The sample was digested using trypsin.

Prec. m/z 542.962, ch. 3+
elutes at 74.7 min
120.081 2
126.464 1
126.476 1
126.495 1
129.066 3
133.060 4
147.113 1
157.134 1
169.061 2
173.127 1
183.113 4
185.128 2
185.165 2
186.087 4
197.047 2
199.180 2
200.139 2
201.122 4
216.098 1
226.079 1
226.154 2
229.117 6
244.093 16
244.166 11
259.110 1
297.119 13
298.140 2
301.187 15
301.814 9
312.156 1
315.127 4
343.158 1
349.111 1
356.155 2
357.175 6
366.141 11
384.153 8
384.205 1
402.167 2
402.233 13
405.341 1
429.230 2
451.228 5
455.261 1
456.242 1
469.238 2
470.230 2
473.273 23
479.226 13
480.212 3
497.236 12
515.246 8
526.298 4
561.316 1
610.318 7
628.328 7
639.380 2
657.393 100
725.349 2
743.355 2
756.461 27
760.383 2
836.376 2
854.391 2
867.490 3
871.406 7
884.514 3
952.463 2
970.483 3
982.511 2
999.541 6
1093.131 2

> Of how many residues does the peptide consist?
16 amino acid residues.

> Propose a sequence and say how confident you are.
EGQSLIDQVIAATGPK - secure

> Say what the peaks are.
147.11 y1, 157.13 internal IA-28, 169.06 b2-18, 173.13 internal SL-28, 183.11 internal SL-18, 185.13 internal IA, 186.09 internal GQ, 201.12 internal SL, 216.10 internal QS, 226.15 y2-18, 229.12 internal ID, 244.09 internal DQ, 244.17 y2, 297.12 b3-18, 301.19 y3, 315.13 b3, 343.16 internal DQV, 357.18 internal IDQ, 384.15 b4-18, 402.17 b4, 402.23 y4, 455.26 y5-18, 456.24 y5-17, 473.27 y5, 497.24 b5-18, 515.25 b5, 526.30 y6-18, 610.32 b6-18, 628.33 b6, 639.38 y7-18, 657.39 y7, 725.35 b7-18, 743.36 b7, 756.46 y8, 854.39 b8-17, 867.49 y9-17, 871.41 b8, 884.51 y9, 952.46 b9-18, 970.48 b9, 982.51 y10-17, 999.54 y10

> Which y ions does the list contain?
y1, y2, y3, y4, y5, y7, y8, y9 and y10.